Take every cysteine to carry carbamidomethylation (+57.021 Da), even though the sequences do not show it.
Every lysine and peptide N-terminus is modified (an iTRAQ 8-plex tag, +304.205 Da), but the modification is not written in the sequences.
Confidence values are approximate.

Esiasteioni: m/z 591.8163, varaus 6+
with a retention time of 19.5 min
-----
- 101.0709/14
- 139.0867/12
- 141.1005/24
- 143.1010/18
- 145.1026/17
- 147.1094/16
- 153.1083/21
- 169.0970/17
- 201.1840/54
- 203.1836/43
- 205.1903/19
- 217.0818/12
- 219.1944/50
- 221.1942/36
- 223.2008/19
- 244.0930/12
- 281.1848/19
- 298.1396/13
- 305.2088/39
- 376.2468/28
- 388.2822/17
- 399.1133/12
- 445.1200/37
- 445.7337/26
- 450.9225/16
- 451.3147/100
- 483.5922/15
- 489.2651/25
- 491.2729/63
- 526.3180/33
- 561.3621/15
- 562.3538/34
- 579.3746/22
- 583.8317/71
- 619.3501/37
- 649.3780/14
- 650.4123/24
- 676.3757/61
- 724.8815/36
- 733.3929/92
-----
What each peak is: y1 = 451.31 | y2 = 579.37 | y3 = 650.41 | b1 = 376.25 | b2 = 491.27 | b5^2 = 526.32 | b6^2 = 583.83 | b8^2 = 676.38 | b9^2 = 733.39 | y2-H2O = 561.36 | y2-NH3 = 562.35 | y6-NH3^2 = 489.27 | b9-NH3^2 = 724.88 | PA-CO internal = 141.10 | PA internal = 169.10 | TD internal = 217.08 | EN internal = 244.09 | PAE internal = 298.14 | KTD internal = 649.38 | Q immonium = 101.07 | intact tag = 305.21
Proposed peptide: ADAGKDANNPAENGDAKTDQAQK
Match probability: 90%
Modified residues: only the fixed ones; Mass error: -7.1 ppm; Intensity explained: 61%; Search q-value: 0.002; Neutral mass: 3544.854 Da; Residues the ladder does not order: A3-K5, A7-N8, P10-Q20

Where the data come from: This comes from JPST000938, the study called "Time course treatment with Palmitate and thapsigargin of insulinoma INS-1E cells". The sample material stems from Rattus rattus. The sample: material: INS-1E insulinoma cells; strain: INS-1E. The protease used was trypsin. MS instrument: LTQ Orbitrap Velos | fragmentation: HCD.